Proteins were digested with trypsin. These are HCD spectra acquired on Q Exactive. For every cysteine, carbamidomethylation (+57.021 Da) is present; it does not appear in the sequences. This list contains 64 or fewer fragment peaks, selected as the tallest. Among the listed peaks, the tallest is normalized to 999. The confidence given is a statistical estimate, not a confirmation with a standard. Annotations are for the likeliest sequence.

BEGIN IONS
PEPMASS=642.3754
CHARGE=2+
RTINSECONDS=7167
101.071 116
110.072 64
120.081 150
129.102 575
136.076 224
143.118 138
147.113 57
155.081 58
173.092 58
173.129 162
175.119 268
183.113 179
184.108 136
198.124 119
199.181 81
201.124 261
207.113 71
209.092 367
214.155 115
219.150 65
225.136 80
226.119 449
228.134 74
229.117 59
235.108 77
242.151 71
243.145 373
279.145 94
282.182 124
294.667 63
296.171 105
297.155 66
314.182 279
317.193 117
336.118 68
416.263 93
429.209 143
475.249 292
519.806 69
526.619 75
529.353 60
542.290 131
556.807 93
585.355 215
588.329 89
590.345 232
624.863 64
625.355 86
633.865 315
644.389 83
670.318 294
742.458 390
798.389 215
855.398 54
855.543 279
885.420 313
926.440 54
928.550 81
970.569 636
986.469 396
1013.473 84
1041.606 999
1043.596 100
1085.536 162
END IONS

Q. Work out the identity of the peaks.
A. 175.119 y1 +R, 317.193 y3 +AA, 416.263 y4 +V, 742.458 y7 +VNL, 855.543 y8 +L, 970.569 y9 +D, 1041.606 y10 +A, 585.355 y11^2 +K, 243.145 b2 +NK, 314.182 b3 +A, 429.209 b4 +D, 542.290 b5 +L, 519.806 b10^2, 225.136 b2-18, 226.119 b2-17, 296.171 b3-18, 297.155 b3-17, 633.865 precursor-17^2, 201.124 internal DL-28, 228.134 internal NL, 229.117 internal DL, 242.151 internal VAA

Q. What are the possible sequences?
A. NKADLVNLVAAR (0.99)